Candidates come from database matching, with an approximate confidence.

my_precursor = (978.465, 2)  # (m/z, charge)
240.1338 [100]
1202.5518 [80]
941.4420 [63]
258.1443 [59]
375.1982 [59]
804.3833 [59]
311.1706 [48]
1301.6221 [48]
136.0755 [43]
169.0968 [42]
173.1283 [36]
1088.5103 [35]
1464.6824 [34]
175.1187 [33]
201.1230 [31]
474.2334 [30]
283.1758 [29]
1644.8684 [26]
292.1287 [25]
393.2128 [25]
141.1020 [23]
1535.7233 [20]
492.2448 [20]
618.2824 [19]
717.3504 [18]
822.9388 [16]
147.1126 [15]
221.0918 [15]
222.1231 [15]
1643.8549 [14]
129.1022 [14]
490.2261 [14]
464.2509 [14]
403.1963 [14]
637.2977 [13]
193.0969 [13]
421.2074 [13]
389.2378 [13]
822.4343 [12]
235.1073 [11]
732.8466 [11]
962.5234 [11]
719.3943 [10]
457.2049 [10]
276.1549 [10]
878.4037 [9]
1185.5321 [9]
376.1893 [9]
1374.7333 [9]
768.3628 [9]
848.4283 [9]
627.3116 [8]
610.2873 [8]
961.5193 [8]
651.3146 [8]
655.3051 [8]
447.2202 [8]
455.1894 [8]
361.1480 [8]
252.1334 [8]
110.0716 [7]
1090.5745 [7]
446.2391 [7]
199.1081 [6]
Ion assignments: y1 +R (175.1187) | y3 +AE (375.1982) | y4 +D (490.2261) | y5 +Q (618.2824) | y6 +V (717.3504) | y7 +S (804.3833) | y8 +H (941.4420) | y9 +F (1088.5103) | y10 +N (1202.5518) | y11 +V (1301.6221) | y11²⁺ (651.3146) | y12 +Y (1464.6824) | y12²⁺ (732.8466) | y13 +A (1535.7233) | y13²⁺ (768.3628) | y15²⁺ +GY (878.4037) | b2 +SL (201.1230) | b3 +G (258.1443) | b4 +Y (421.2074) | b5 +A (492.2448) | b6 +Y (655.3051) | y10-NH3 (1185.5321) | b3-H2O (240.1338) | b4-H2O (403.1963) | b5-H2O (474.2334) | b6-H2O (637.2977) | a2 (173.1283) | a4 (393.2128) | a5 (464.2509) | a6 (627.3116) | internal GY-CO (193.0969) | internal GY (221.0918) | internal YA (235.1073) | internal GYA (292.1287) | internal GYAY (455.1894) | H immonium (110.0716) | Y immonium (136.0755)
Peptide call: SLGYAYVNFHSVQDAER
Match probability: 99%
Modifications: none; Theoretical neutral mass: 1954.9173 Da; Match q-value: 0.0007; Observed mass: 1954.915 Da

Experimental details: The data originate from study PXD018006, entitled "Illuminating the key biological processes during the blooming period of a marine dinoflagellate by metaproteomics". The material is from Prorocentrum donghaiense. The protein sample was treated with trypsin for digestion. Acquisition: HCD on Q Exactive HF.